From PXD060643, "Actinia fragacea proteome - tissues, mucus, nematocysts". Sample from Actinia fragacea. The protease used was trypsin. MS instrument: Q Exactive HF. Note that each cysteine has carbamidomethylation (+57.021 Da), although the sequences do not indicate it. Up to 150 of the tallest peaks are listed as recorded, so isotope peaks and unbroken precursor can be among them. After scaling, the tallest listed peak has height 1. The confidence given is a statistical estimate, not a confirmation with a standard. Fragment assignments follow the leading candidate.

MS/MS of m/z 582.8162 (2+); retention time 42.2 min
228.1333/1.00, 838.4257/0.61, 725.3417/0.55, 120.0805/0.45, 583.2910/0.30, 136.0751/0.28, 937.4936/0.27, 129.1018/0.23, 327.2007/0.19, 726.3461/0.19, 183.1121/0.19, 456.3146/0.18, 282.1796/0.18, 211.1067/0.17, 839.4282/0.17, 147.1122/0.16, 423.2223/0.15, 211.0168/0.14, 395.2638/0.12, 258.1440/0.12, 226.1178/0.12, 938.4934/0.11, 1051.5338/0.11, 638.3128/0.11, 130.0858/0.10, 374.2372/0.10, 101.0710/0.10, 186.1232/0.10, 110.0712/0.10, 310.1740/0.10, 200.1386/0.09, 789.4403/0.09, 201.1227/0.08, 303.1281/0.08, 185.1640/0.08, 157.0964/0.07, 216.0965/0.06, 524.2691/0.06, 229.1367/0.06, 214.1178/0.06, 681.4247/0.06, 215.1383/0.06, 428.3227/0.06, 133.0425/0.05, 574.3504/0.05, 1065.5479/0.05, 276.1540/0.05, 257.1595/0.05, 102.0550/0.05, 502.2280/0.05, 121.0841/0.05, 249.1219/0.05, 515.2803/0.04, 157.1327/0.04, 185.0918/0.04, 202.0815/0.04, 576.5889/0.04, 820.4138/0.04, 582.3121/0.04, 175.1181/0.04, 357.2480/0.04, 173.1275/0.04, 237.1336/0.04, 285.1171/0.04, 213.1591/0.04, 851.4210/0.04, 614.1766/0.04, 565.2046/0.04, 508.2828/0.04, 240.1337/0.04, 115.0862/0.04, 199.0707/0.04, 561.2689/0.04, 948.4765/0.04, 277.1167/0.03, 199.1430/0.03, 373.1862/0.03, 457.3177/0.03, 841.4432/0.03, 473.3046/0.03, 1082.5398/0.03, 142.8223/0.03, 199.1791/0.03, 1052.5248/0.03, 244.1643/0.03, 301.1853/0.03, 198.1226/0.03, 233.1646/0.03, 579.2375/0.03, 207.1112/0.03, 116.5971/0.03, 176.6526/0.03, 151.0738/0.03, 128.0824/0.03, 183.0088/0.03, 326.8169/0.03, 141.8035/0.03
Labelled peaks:
147.1122	y1 +K
276.1540	y2 +E
423.2223	y3 +F
524.2691	y4 +T
638.3128	y5 +N
725.3417	y6 +S
838.4257	y7 +L
937.4936	y8 +V
1051.5338	y9 +N
228.1333	b2 +LN
327.2007	b3 +V
129.1018	y1-H2O
130.0858	y1-NH3
258.1440	y2-H2O
820.4138	y7-H2O
211.1067	b2-NH3
310.1740	b3-NH3
200.1386	a2
173.1275	internal LS-CO
183.1121	internal LS-H2O
185.1640	internal VL-CO
186.1232	internal NV-CO
201.1227	internal LS
202.0815	internal SN
213.1591	internal VL
214.1178	internal NV
216.0965	internal NT
249.1219	internal TF
277.1167	internal FE
285.1171	internal SNT-H2O
303.1281	internal SNT
102.0550	Imm-E
120.0805	Imm-F
121.0841	Imm-F 13C
229.1367	b2 13C
726.3461	y6 13C
839.4282	y7 13C
938.4934	y8 13C
Proposed sequence: LNVLSNTFEK
Confidence: firm
Modifications: none; Chemical formula: C52H85N13O17; Matched intensity: 63%; Bond coverage: 9 of 9; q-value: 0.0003; Protein: Calpain-B-like isoform X1 (LOC116292719, A0A6P8HTG6); Position in protein: 641-650; Order taken from the database: none